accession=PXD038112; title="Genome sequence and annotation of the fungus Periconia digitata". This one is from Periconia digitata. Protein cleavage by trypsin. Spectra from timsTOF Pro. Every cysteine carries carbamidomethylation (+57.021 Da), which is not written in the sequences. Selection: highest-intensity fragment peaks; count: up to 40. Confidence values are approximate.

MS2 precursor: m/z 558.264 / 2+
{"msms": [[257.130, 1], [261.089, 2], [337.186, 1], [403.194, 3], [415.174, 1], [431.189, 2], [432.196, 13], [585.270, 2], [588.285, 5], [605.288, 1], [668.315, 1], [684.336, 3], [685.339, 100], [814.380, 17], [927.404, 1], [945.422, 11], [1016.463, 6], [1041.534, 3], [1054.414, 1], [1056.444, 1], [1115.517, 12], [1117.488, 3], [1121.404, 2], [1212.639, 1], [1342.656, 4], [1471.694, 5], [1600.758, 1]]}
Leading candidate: VAMEPGVPCR, high, 99%
Explained intensity: 86% | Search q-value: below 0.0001 | Protein: D-xylulose reductase (PDIGIT_LOCUS12505, A0A9W4XPA7) | Residues: 129-138 | Taxon: Periconia digitata | Neutral mass: 1114.513 Da | Order not shown by the fragments: P8-R10
Marked peaks: 432.196 is y3 | 588.285 is y5 | 685.339 is y6 | 814.380 is y7 | 945.422 is y8 | 1016.463 is y9 | 431.189 is b4 | 585.270 is b6 | 684.336 is b7 | 415.174 is y3-NH3 | 668.315 is y6-NH3 | 927.404 is y8-H2O | 1115.517 is precursor | 261.089 is ME internal